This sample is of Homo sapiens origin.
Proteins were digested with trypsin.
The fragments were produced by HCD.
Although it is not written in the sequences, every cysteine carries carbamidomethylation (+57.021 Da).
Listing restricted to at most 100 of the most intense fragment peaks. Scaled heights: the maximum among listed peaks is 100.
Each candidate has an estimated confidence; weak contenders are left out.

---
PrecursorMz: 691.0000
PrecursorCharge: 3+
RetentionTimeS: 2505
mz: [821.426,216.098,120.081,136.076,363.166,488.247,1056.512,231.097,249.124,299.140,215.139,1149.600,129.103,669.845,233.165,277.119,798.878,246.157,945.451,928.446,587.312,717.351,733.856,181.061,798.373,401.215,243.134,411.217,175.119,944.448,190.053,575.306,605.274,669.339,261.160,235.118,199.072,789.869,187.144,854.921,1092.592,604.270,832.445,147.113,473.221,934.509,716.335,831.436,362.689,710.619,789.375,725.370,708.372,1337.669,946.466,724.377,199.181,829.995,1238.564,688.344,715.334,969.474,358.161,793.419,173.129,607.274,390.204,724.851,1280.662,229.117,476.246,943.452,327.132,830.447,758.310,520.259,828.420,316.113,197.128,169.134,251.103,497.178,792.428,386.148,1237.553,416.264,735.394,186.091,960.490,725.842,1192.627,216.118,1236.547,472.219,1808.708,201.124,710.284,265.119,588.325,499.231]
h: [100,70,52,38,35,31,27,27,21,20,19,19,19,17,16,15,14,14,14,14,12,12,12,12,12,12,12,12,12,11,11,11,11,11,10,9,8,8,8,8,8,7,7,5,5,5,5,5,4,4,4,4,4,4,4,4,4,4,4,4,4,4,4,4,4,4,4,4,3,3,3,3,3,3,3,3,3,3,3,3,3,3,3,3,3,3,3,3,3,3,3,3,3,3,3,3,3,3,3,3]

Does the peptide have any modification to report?
The answer is no.

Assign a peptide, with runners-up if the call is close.
SQFLEEGMGGTIPHVSPER, probability 0.90

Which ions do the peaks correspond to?
120.081,F immonium
175.119,y(1)
187.144,internal-TI-CO
197.128,internal-TI-H2O
199.072,b(2)-NH3
215.139,internal-TI
216.098,b(2)
233.165,internal-FL-CO
235.118,internal-PH
243.134,internal-LE
261.160,internal-FL
316.113,internal-EEG
362.689,y(6)++
363.166,b(3)
390.204,internal-FLE
401.215,y(3)
411.217,y(7)++
476.246,b(4)
488.247,y(4)
575.306,y(11)++
587.312,y(5)
669.339,y(13)++
669.845,y(13)++ M+1
716.335,b(6)-H2O
724.377,y(6)
724.851,y(14)-H2O++
733.856,y(14)++
789.375,y(15)-H2O++
789.869,y(15)-NH3++
798.373,y(15)++
798.878,y(15)++ M+1
821.426,y(7)
854.921,y(16)++
928.446,y(17)++
934.509,y(8)
1092.592,y(10)
1149.600,y(11)
1337.669,y(13)

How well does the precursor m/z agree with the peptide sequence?
The theoretical m/z is 691.0020, which gives an error of -2.8 ppm.

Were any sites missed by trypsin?
Zero.

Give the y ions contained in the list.
y1, y3, y4, y5, y6, y7, y8, y10, y11, y13, y14, y15, y16 and y17.

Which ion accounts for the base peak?
The ion y(7) gives the peak at m/z 821.426; it corresponds to the last 7 residues (PHVSPER), charge 1+.